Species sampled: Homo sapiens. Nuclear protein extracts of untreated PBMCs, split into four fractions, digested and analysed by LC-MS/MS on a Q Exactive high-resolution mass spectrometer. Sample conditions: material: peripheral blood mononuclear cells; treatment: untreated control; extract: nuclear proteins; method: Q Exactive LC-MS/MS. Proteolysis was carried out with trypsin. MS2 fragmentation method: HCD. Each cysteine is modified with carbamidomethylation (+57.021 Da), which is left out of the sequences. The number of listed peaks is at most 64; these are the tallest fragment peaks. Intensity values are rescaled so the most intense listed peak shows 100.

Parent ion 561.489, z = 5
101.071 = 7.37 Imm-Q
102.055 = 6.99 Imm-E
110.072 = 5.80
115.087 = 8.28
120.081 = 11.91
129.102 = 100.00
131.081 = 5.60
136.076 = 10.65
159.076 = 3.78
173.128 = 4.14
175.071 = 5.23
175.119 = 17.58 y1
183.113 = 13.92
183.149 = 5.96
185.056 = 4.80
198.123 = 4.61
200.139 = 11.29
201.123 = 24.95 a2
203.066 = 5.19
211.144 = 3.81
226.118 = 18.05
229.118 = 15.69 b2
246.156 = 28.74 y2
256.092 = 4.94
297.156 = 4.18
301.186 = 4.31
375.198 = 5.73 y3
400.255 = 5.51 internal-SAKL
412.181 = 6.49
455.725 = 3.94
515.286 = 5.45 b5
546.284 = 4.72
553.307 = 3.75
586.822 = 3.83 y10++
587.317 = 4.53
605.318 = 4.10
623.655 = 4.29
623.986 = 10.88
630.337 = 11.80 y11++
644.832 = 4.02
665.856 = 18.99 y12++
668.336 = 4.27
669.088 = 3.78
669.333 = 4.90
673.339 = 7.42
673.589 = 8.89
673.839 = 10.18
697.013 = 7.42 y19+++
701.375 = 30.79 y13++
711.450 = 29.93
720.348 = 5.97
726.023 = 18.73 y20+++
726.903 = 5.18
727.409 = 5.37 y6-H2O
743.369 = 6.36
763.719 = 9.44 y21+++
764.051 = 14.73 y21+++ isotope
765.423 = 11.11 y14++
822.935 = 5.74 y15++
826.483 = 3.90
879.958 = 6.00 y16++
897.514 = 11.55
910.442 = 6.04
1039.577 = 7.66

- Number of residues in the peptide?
  26 residues in total.

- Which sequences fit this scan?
  LDSAKLSSDQNDKAASAAREELKEAR (confident, 99%)

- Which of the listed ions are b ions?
  b2 and b5.

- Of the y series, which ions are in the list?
  y1, y2, y3, y10, y11, y12, y13, y14, y15, y16, y19, y20 and y21.

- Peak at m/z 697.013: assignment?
  Identity of m/z 697.013: y19+++ - the last 19 residues (SDQNDKAASAAREELKEAR), charge 3+.

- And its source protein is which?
  Lamin-B2 (LMNB2, Q03252), residues 286 to 311.